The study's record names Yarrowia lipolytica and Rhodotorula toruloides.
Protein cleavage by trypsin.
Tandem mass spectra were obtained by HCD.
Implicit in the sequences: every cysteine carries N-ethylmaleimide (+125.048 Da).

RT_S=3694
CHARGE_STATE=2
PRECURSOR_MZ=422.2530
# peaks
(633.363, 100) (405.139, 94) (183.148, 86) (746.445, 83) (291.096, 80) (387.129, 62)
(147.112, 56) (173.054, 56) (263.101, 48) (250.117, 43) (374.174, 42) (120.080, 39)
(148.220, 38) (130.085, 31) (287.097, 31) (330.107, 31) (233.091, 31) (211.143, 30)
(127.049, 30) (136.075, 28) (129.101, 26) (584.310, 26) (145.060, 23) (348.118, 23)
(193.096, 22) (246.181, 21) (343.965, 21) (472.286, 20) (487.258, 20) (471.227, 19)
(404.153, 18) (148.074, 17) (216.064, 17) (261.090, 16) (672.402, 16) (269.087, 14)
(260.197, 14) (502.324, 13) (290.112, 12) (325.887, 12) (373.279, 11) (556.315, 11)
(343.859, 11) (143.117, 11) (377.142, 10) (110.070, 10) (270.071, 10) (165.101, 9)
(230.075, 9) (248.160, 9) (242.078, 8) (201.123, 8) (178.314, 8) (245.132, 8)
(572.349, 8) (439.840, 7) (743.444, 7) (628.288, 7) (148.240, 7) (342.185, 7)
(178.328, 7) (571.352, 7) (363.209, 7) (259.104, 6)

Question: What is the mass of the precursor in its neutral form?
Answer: Neutral mass = 2 × (m/z − 1.00728) = 842.491 Da.

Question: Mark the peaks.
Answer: 633.363 (y5) | 183.148 (a2) | 746.445 (y6) | 147.112 (y1) | 374.174 (internal LME) | 130.085 (y1-NH3) | 211.143 (b2) | 129.101 (y1-H2O) | 584.310 (b5) | 487.258 (internal LMEL) | 471.227 (b4) | 260.197 (y2) | 502.324 (y4) | 373.279 (y3) | 556.315 (a5) | 342.185 (b3)

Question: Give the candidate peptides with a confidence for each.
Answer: PLMELIK 0.99

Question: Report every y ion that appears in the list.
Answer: y1, y2, y3, y4, y5 and y6.

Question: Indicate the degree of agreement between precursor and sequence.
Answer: The expected m/z is 422.2541, making the error -2.5 ppm.

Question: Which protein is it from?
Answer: RHTO0S02e10440g1_1 (RHTO0S_02e10440g, A0A061AP00, Rhodotorula toruloides), residues 272 to 278 (other genes whose proteins hold it: 2).

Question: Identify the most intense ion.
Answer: The peak at m/z 633.363 is y5: the last 5 residues (MELIK), charge 1+.